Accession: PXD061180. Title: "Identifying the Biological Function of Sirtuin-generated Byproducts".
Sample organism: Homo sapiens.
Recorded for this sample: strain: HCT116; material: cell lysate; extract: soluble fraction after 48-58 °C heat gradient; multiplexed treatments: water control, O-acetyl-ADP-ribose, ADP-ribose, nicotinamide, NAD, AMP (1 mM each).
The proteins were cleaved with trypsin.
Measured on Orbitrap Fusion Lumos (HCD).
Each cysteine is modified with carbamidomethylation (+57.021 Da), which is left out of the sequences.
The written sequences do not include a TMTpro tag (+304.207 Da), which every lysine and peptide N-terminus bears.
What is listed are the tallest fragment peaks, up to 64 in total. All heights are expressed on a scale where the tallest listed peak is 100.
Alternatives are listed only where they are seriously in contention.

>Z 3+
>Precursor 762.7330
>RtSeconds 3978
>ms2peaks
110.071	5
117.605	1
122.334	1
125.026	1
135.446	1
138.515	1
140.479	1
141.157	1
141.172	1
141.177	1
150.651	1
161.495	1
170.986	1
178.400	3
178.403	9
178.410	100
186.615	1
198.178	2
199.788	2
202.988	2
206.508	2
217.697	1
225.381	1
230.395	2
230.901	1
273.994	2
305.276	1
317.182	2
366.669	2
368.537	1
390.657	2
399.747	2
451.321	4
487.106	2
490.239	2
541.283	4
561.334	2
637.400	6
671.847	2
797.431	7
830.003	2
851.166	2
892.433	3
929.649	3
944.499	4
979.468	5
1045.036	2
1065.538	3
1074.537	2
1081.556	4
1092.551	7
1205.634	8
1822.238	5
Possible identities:
  QQTDDSLIHFCWK | 99%
Mods: only the fixed ones; Molecular formula: C90[13C]14H158N22[15N]4O29S; Calculated monoisotopic mass: 2285.1760 Da; Share of listed intensity explained: 27%; Bond coverage: 9 of 12; Measured neutral mass: 2285.177 Da; Peptide ends: one end was not made by the enzyme; Order taken from the database: Q1-Q2, T3-D5
Marked peaks: 1205.634: b8, 797.431: y3, 1092.551: b7, 637.400: y2, 979.468: b6, 110.071: imm(H), 451.321: y1, 541.283: y5(2+), 1081.556: y5, 944.499: y4, 892.433: b5, 561.334: b2, 671.847: b9(2+), 1074.537: b7-H2O